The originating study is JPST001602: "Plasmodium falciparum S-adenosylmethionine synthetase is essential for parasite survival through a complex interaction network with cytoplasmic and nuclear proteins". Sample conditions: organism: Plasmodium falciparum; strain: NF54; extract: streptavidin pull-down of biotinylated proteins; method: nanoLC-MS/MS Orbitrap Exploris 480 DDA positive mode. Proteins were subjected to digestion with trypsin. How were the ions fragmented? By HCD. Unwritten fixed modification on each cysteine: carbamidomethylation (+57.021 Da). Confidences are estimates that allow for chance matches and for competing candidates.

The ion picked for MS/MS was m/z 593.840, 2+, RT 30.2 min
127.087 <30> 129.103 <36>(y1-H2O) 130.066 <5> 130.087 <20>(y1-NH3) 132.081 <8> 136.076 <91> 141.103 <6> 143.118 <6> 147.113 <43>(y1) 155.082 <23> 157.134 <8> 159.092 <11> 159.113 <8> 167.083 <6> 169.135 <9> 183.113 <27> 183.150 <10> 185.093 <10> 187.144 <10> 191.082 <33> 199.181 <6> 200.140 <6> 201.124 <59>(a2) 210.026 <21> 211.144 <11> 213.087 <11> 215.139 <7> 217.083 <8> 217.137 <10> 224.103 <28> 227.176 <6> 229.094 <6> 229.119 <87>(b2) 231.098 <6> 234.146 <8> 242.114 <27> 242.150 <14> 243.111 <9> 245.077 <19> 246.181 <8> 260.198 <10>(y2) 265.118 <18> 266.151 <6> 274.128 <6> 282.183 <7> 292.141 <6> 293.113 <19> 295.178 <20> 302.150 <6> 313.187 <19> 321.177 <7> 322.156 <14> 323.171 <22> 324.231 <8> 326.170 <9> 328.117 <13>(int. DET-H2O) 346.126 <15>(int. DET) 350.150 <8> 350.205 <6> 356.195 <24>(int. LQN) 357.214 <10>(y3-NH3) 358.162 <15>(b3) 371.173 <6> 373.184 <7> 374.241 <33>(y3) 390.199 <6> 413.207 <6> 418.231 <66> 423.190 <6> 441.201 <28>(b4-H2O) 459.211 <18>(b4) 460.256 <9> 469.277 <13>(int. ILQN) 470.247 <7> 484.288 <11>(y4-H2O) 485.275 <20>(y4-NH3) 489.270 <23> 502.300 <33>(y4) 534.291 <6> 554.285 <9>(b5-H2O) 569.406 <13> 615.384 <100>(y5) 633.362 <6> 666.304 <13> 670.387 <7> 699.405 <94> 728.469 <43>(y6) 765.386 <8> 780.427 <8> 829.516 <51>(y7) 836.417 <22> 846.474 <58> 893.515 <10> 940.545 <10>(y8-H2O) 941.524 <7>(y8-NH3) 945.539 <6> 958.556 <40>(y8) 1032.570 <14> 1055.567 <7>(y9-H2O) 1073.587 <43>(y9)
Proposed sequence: LDETILQNIK
ID confidence: secure
PTMs: none
Chemical formula: C52H91N13O18
Calculated monoisotopic mass: 1185.6605 Da
Share of listed intensity explained: 42%
Bonds covered: 9 of 9
Order taken from the database: none
Another precursor seems to contribute: GPSVFPLAPSSK/2 at m/z 593.83, with b2 155.08, y2 234.15, b3 242.11, y3 321.18, y4 418.23, y5 489.27, y7 699.41, y8 846.47, y9 945.54, y10 1032.57